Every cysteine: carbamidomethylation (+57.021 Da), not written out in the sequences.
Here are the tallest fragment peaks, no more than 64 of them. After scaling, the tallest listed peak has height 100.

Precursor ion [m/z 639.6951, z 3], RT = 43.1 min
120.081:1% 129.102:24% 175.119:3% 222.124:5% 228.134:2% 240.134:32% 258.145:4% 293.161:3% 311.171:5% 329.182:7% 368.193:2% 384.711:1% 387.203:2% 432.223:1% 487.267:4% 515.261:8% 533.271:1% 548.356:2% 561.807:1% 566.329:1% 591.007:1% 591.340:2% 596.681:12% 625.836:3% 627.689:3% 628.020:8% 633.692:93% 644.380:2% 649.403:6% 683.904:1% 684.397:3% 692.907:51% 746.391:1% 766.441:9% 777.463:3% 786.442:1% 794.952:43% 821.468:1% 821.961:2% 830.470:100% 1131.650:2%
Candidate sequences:
1. EKAGFPRPGSLQTFLLR | confident
Mods: none
Formula: C88H141N25O23
Theoretical neutral mass: 1916.0632 Da
Error: +0.1 ppm
Precursor neutral mass: 1916.063 Da
Marked peaks: [(175.119, "y1"), (548.356, "y4"), (649.403, "y5"), (777.463, "y6"), (1131.650, "y10"), (566.329, "y10++"), (644.380, "y11++"), (692.907, "y12++"), (766.441, "y13++"), (794.952, "y14++"), (830.470, "y15++"), (596.681, "y16+++"), (258.145, "b2"), (329.182, "b3"), (533.271, "b5"), (683.904, "y12-H2O++"), (684.397, "y12-NH3++"), (786.442, "y14-NH3++"), (821.468, "y15-H2O++"), (821.961, "y15-NH3++"), (240.134, "b2-H2O"), (311.171, "b3-H2O"), (368.193, "b4-H2O"), (515.261, "b5-H2O"), (384.711, "b7-H2O++"), (561.807, "b11-H2O++"), (625.836, "b12-H2O++"), (633.692, "p-H2O+++"), (120.081, "immonium F")]

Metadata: Fragmentation method: HCD. The sample consists of synthetic peptides.